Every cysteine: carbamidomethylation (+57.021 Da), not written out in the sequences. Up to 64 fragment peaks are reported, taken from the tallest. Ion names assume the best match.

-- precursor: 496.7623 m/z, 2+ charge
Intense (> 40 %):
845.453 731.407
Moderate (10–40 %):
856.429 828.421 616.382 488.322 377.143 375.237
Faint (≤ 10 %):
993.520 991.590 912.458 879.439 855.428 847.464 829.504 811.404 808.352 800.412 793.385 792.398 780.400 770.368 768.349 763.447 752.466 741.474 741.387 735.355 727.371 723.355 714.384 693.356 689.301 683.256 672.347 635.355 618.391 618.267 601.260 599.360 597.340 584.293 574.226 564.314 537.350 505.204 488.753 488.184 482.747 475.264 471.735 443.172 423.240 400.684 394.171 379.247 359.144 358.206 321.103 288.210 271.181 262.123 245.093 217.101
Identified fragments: y3 +SLR (375.237) | y4 +I (488.322) | y5 +Q (616.382) | y6 +D (731.407) | y7 +N (845.453) | b2 +FN (262.123) | b3 +D (377.143) | b4 +Q (505.204) | y2-17 (271.181) | y3-17 (358.206) | y5-17 (599.360) | y6-17 (714.384) | y7-17 (828.421) | b2-17 (245.093) | b4-17 (488.184) | b5-17 (601.260)
Best match: FNDQISLR
Reliability: confident, 99%
Other possibilities: none found
Modified residues: none
Formula: C43H69N13O14
Calculated monoisotopic mass: 991.5087 Da
Precursor mass error: +1.4 ppm
Share of listed intensity explained: 68%
Observed mass: 991.510 Da
Order not shown by the fragments: S6-R8

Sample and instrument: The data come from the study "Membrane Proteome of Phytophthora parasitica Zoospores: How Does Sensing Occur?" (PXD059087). The sample under study is from Phytophthora nicotianae. The study asks which membrane proteins of Phytophthora parasitica zoospores could mediate environmental sensing, and whether they are polarized between flagella and cell body. Flagella and cell bodies were separated by vortexing, enriched for membrane proteins, gel-fractionated into bands and analysed by label-free LC-MS/MS in four biological replicates per fraction. The sample: material: zoospore flagella membrane fraction; time: zoospore stage; medium: V8 liquid medium, then 2% water agar for 7 days, zoospores released in water; extract: membrane-enriched (Mem-PER), SDS-PAGE gel band in-gel tryptic digest. Proteolysis: trypsin. Instrument = timsTOF Pro.